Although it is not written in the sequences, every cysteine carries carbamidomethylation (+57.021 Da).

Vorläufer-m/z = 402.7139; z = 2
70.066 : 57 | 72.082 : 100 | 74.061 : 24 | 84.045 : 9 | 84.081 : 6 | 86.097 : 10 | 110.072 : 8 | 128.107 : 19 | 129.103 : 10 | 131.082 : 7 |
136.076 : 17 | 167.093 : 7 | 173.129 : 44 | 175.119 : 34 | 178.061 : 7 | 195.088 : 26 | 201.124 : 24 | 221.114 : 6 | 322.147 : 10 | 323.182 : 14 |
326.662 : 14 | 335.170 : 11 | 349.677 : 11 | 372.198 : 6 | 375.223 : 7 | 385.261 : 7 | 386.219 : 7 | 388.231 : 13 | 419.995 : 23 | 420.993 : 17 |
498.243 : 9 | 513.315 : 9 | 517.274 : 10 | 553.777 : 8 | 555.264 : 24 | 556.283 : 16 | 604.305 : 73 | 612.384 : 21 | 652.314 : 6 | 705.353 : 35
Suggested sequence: VTSEVNR, 0.99
Mods: none; Calculated monoisotopic mass: 803.4137 Da; Mass error: -0.6 ppm; Share of listed intensity explained: 48%; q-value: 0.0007; Source protein: Flotillin-2 (FLOT2, Q14254); Organism: Homo sapiens; Neutral mass: 803.413 Da
Ion assignments: y1 (175.12), y3 (388.23), y4 (517.27), y5 (604.31), y6 (705.35), b2 (201.12), a2 (173.13), immonium V (72.08), immonium T (74.06), immonium E-18 (84.05)

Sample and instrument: Sample organism: Homo sapiens. Conditions of this sample: strain: MiaPaCa-2; material: cell lysate immunoprecipitate; genotype: GFP-NUPR1 overexpression; treatment: control (complete DMEM); time: 24 h; extract: anti-GFP immunoprecipitation (GFP-Trap). Digestion: trypsin. Note that the data were acquired on Q Exactive Plus with HCD fragmentation.